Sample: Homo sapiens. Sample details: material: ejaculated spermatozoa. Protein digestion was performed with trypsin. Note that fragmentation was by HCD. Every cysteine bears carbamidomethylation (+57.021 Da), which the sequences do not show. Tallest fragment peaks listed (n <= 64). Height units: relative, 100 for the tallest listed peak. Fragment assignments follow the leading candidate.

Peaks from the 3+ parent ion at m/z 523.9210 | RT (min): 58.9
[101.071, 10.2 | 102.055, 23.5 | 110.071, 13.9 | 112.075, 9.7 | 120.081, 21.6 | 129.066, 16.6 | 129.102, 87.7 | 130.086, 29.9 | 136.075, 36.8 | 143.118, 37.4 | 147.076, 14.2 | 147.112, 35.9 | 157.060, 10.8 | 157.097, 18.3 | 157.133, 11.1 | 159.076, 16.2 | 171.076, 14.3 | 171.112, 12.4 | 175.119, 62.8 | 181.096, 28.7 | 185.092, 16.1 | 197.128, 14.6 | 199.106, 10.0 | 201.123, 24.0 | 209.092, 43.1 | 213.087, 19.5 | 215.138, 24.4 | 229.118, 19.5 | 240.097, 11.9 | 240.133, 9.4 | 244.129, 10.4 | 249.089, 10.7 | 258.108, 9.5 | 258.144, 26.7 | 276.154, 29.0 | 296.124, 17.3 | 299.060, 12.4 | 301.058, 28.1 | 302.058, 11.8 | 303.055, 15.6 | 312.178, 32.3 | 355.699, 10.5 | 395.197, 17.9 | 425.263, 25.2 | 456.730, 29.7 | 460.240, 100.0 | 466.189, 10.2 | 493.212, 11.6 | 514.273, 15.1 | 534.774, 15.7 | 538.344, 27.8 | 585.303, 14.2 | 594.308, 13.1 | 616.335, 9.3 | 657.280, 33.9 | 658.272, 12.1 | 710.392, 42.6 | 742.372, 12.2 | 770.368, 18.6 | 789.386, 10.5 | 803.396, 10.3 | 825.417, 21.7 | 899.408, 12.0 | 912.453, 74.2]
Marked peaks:
  175.119 y1 +R
  312.178 y2 +H
  425.263 y3 +L
  538.344 y4 +L
  710.392 y6 +GD
  355.699 y6^2+
  825.417 y7 +N[Deamidated]
  912.453 y8 +S
  456.730 y8^2+
  534.774 y10^2+ +GV
  585.303 y11^2+ +T
  209.092 b2-H2O
  296.124 b3-H2O
  102.055 a1
  199.106 a2
  240.133 int(TGV-H2O)
  244.129 int(GVS)
  258.144 int(TGV)
  110.071 H immonium
First choice: EPSSTGVSN[Deamidated]GDLLHR
Reliability: 0.99
Theoretical neutral mass: 1568.7431 Da
Protein: Centrosome-associated protein ALMS1 (ALMS1, Q8TCU4)
Position in protein: 2305-2319